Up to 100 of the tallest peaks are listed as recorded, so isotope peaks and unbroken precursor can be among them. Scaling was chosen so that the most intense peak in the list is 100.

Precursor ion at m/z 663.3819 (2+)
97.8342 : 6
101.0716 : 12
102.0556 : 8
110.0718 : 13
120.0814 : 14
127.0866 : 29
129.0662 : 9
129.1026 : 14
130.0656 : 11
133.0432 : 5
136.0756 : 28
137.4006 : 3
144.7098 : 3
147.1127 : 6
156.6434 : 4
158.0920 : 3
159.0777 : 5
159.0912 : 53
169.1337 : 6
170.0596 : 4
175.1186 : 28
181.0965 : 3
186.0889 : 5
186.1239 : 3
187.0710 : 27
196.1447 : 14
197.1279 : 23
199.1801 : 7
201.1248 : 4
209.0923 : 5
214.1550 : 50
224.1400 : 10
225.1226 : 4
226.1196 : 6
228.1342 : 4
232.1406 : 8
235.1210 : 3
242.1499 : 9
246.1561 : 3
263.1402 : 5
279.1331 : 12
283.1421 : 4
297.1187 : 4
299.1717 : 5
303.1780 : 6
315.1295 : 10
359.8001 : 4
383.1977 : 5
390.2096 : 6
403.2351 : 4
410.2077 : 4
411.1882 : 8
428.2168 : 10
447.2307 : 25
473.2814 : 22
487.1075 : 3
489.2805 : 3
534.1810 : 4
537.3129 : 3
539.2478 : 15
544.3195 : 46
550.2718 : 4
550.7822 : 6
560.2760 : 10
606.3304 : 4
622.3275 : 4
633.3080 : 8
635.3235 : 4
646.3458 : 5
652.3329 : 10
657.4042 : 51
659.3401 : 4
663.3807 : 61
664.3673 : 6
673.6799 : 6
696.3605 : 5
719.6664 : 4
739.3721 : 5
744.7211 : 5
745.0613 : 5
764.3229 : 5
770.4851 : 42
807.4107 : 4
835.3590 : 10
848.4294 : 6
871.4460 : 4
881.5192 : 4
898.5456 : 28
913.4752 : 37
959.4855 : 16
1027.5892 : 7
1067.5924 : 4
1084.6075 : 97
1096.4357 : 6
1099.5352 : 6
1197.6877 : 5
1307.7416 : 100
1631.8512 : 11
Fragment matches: y10 = 1084.61, precursor++ = 663.38, y6 = 657.40, a2 = 214.16, y5 = 544.32, y7 = 770.49, y1 = 175.12, y8 = 898.55, int. GE = 187.07, y4 = 473.28, b5-NH3 = 539.25, a1 = 101.07, b6-NH3 = 652.33, b4 = 428.22, int. GEQ = 315.13, b2-H2O = 224.14, b2 = 242.15, b4-NH3 = 411.19, imm(E) = 102.06, y9 = 1027.59, y2 = 303.18, int. GE-CO = 159.08, b3 = 299.17, y11 = 1197.69, int. VQ = 228.13, y8-NH3 = 881.52, y10-NH3 = 1067.59, b2-NH3 = 225.12, b4-H2O = 410.21, int. GEQ-H2O = 297.12, y1-NH3 = 158.09
Possible peptides:
  QIGEQLLAAVQR | 0.99
Molecular formula: C57H100N18O18 | Calculated monoisotopic mass: 1324.7463 Da | Matched intensity: 48% | Bonds covered: 10 of 11 | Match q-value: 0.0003 | Precursor neutral mass: 1324.749 Da

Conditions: The sample was obtained from Pseudomonas aeruginosa BWHPSA046. Recorded for this sample: strain: PAO1; material: total cell lysate; extract: streptavidin enrichment of desthiobiotin-clicked proteins. Protein cleavage by trypsin. Which instrument? Q Exactive Plus. Peaks come from MaxQuant's processed lists, in which most multiply charged fragments are given as 1+.